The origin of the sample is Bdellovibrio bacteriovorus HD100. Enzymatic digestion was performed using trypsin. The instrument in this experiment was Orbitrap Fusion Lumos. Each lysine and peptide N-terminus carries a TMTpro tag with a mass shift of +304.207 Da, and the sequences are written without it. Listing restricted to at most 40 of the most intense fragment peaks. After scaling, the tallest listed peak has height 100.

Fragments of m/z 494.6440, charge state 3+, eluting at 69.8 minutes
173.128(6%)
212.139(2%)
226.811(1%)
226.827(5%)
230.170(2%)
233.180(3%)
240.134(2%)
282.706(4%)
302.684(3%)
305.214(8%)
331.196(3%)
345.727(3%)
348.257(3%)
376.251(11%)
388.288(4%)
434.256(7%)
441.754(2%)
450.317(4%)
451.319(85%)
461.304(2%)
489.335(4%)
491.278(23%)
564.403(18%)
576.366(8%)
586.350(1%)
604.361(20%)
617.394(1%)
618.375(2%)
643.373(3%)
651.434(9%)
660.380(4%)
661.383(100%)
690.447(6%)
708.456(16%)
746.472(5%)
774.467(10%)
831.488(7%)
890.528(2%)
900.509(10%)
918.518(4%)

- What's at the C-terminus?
  It is lysine (K).

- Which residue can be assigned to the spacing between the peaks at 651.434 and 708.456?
  The peaks are 57.022 apart, matching glycine (G) with residue mass 57.021.

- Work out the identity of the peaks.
  y2(2+) at 282.706, intact tag at 305.214, y4-H2O(2+) at 345.727, b1 at 434.256, y1 at 451.319, b2 at 491.278, y2 at 564.403, a3 at 576.366, b3-H2O at 586.350, b3 at 604.361, b4-H2O at 643.373, y3 at 651.434, b4 at 661.383, y4-H2O at 690.447, y4 at 708.456, a5 at 746.472, b5 at 774.467, b6 at 831.488, a7 at 890.528, b7-H2O at 900.509, b7 at 918.518

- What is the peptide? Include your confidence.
    EGLGLGSLK | 0.99

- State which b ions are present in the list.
  b1, b2, b3, b4, b5, b6 and b7.

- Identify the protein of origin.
  ABC-type transport system involved in gliding motility (gldG, Q6MP41), residues 230 to 238.

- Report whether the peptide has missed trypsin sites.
  Missed cleavages: none.

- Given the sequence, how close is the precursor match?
  The computed m/z is 494.6443; the error is therefore -0.6 ppm.